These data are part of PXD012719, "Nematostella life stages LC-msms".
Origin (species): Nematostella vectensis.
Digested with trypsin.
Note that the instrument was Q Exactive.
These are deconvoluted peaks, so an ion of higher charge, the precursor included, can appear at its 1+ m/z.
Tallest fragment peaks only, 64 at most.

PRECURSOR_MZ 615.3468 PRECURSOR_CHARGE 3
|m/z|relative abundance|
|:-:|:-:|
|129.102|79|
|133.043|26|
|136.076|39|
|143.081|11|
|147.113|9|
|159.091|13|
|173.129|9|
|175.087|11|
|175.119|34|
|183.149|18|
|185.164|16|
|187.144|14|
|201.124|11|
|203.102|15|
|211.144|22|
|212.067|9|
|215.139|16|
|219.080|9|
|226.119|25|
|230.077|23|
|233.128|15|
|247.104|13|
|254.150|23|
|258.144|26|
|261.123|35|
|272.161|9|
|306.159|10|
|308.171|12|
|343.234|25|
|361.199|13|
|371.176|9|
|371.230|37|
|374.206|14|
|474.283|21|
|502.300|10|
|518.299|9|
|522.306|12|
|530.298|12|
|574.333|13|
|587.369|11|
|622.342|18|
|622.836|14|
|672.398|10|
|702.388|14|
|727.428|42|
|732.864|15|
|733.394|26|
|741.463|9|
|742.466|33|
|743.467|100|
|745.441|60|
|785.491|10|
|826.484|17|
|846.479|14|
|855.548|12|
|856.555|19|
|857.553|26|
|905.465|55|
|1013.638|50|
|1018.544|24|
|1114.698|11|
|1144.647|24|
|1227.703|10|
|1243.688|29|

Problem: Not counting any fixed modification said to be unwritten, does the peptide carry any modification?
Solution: Yes - carbamidomethylation on C9.

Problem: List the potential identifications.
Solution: VKPYLPQIC[+57.0215]GTILWR [0.99]

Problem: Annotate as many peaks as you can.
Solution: [(133.043, "imm(C(cam))"), (136.076, "imm(Y)"), (159.091, "imm(W)"), (175.119, "y1"), (211.144, "b2-NH3"), (254.150, "int GTI-H2O"), (272.161, "int GTI"), (361.199, "y2"), (374.206, "int PYL"), (474.283, "y3"), (502.300, "int KPYL"), (587.369, "y4"), (622.342, "y10^2+"), (727.428, "y6-H2O"), (745.441, "y6"), (826.484, "b7"), (905.465, "y7"), (1018.544, "y8")]

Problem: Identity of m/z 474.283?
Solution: Ion y3 is the peak at m/z 474.283: the last 3 residues (LWR), charge 1+.

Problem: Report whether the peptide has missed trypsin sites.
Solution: No site was missed.